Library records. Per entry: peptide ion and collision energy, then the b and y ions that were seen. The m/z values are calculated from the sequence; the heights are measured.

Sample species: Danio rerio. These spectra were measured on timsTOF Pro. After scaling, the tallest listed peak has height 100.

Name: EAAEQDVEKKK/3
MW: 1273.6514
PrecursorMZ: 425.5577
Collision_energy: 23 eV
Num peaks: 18
201.087 25 b2
272.124 35 b3
275.208 51 y2
316.211 16 y5++
373.724 8 y6++
401.167 18 b4
403.303 40 y3
437.753 38 y7++
502.275 64 y8++
532.345 65 y4
537.793 100 y9++
564.780 53 b10++
573.312 99 y10++
631.414 58 y5
644.252 17 b6
746.441 47 y6
874.499 26 y7
1074.579 17 y9

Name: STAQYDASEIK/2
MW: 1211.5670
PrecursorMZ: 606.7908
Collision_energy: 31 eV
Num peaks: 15
260.124 23 b3
260.197 28 y2
388.183 21 b4
389.239 27 y3
476.271 28 y4
547.309 62 y5
551.246 12 b5
662.336 100 y6
666.273 19 b6
737.310 16 b7
824.342 5 b8
825.399 81 y7
953.385 14 b9
953.457 35 y8
1024.495 38 y9

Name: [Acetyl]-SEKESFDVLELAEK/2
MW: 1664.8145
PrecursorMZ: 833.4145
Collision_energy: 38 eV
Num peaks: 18
259.092 41 b2
276.155 81 y2
347.193 65 y3
387.187 87 b3
460.277 81 y4
516.230 100 b4
589.319 81 y5
603.262 32 b5
702.403 88 y6
750.330 32 b6
801.472 60 y7
865.357 32 b7
916.499 37 y8
964.426 68 b8
1063.567 37 y9
1150.599 51 y10
1206.552 37 b10
1279.642 38 y11

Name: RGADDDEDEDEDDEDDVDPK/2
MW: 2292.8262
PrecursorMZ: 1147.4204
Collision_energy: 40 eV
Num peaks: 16
244.166 100 y2
359.193 26 y3
400.194 52 b4
458.261 24 y4
515.221 17 b5
573.288 59 y5
630.248 18 b6
688.315 15 y6
759.290 31 b7
817.357 28 y7
874.317 17 b8
932.384 30 y8
1118.387 6 b10
1176.454 13 y10
1247.429 8 b11
1362.456 19 b12

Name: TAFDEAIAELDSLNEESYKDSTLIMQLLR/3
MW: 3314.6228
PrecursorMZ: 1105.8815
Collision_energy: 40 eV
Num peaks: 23
288.203 34 y2
320.160 65 b3
401.287 49 y3
435.187 26 b4
529.346 12 y4
564.230 10 b5
635.267 81 b6
660.386 10 y5
740.913 25 y12++
748.351 100 b7
773.470 36 y6
784.429 61 y13++
819.388 11 b8
848.951 36 y14++
886.554 10 y7
948.431 26 b9
970.493 35 y16++
987.602 10 y8
1128.065 88 y19++
1184.607 42 y20++
1249.128 50 y21++
1284.647 76 y22++
1394.150 26 b25++

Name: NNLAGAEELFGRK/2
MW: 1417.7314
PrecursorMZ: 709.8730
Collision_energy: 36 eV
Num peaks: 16
342.177 46 b3
360.235 43 y3
413.214 100 b4
470.236 25 b5
507.304 36 y4
620.388 48 y5
670.315 39 b7
749.430 43 y6
799.358 12 b8
878.473 8 y7
949.510 8 y8
1006.532 8 y9
1059.510 26 b10
1077.569 55 y10
1116.532 19 b11
1190.653 27 y11

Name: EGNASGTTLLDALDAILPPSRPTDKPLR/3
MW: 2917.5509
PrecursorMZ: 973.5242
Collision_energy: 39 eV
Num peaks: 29
301.114 64 b3
372.151 68 b4
385.256 31 y3
459.183 74 b5
491.793 55 y8++
513.351 20 y4
516.205 44 b6
583.836 43 y10++
617.253 10 b7
632.362 100 y11++
688.904 85 y12++
718.300 8 b8
745.446 42 y13++
780.965 20 y14++
831.384 21 b9
838.478 20 y15++
895.020 17 y16++
930.539 50 y17++
944.468 18 b10
988.052 43 y18++
1044.594 46 y19++
1059.495 30 b11
1101.136 26 y20++
1130.532 17 b12
1151.660 36 y21++
1202.184 23 y22++
1230.695 36 y23++
1274.211 45 y24++
1309.729 7 y25++

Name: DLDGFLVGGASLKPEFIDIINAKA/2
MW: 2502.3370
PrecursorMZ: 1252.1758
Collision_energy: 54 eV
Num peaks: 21
289.187 32 y3
344.145 14 b3
401.167 55 b4
403.230 49 y4
516.314 66 y5
548.235 100 b5
629.398 37 y6
661.319 66 b6
744.425 12 y7
760.388 41 b7
817.409 53 b8
857.509 26 y8
874.430 45 b9
945.468 74 b10
1004.578 26 y9
1032.500 27 b11
1145.584 18 b12
1230.673 16 y11
1273.679 12 b13
1358.768 12 y12
1471.852 14 y13

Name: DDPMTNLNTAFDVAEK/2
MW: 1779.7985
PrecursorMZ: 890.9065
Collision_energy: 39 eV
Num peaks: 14
276.155 77 y2
328.114 53 b3
347.193 24 y3
446.261 35 y4
459.154 47 b4
560.202 100 b5
561.288 23 y5
674.245 43 b6
708.356 27 y6
779.393 25 y7
787.329 30 b7
880.441 31 y8
994.484 13 y9
1002.420 11 b9

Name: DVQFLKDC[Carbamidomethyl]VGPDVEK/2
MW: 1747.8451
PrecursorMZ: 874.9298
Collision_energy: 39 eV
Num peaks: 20
215.103 42 b2
276.155 46 y2
343.161 89 b3
375.224 37 y3
490.230 82 b4
490.251 33 y4
587.304 100 y5
603.314 72 b5
644.325 77 y6
743.393 17 y7
846.436 40 b7
903.424 37 y8
1006.466 11 b8
1018.451 54 y9
1105.535 9 b9
1146.546 52 y10
1162.556 19 b10
1259.630 36 y11
1374.636 47 b12
1602.747 9 b14

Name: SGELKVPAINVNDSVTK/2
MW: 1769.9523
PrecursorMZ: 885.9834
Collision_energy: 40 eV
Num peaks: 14
274.103 100 b3
387.187 34 b4
434.261 95 y4
515.282 64 b5
614.351 31 b6
663.331 19 y6
762.399 53 y7
782.441 10 b8
876.442 36 y8
895.525 36 b9
1009.568 83 b10
1060.563 38 y10
1108.636 10 b11
1157.616 12 y11

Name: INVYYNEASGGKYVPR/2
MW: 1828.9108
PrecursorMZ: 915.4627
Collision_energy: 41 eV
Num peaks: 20
228.134 12 b2
272.172 100 y2
327.203 79 b3
371.240 52 y3
490.266 88 b4
534.303 49 y4
653.329 35 b5
662.398 28 y5
719.420 32 y6
767.372 22 b6
776.441 75 y7
863.473 62 y8
896.415 48 b7
934.510 74 y9
967.452 27 b8
1054.484 28 b9
1063.553 67 y10
1177.596 40 y11
1340.659 23 y12
1503.723 26 y13

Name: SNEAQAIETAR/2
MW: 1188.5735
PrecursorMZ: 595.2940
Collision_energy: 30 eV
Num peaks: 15
202.082 11 b2
331.125 31 b3
347.204 18 y3
402.162 35 b4
476.246 25 y4
530.221 22 b5
589.330 36 y5
601.258 56 b6
660.367 100 y6
714.342 5 b7
788.426 46 y7
843.384 15 b8
859.463 40 y8
988.506 32 y9
1102.549 19 y10